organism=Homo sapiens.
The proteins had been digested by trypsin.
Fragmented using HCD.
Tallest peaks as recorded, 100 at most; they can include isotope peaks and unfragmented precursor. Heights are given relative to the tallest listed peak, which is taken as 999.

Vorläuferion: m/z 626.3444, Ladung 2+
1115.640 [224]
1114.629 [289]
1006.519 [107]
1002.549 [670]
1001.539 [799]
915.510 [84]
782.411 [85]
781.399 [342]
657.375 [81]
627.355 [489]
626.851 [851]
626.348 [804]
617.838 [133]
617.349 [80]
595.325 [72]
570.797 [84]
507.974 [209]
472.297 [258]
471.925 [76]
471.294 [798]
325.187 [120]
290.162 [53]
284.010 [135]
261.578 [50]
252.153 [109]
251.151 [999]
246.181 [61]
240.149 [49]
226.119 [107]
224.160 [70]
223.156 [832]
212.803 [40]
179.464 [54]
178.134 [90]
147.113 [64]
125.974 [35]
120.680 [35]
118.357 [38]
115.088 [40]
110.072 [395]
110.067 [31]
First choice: HLSGLSWPQVK
Conf.: 0.99
Chemical formula: C58H90N16O15
Intensity explained: 88%
Source protein: Terminal nucleotidyltransferase 5B (TENT5B, Q96A09)
Residues: 48-58
Species: Homo sapiens
Precursor neutral mass: 1250.674 Da
Identified fragments: 147.113 = y1, 246.181 = y2, 471.294 = y4, 657.375 = y5, 1001.539 = y9, 1114.629 = y10, 251.151 = b2, 595.325 = b6, 781.399 = b7, 1006.519 = b9, 223.156 = a2, 617.349 = prec-H2O++, 617.838 = prec-NH3++, 626.348 = prec++, 226.119 = int(PQ), 325.187 = int(PQV), 110.072 = immonium H, 224.160 = a2 13C, 252.153 = b2 13C, 472.297 = y4 13C, 626.851 = prec++ 13C, 627.355 = prec++ 13C2, 1002.549 = y9 13C, 1115.640 = y10 13C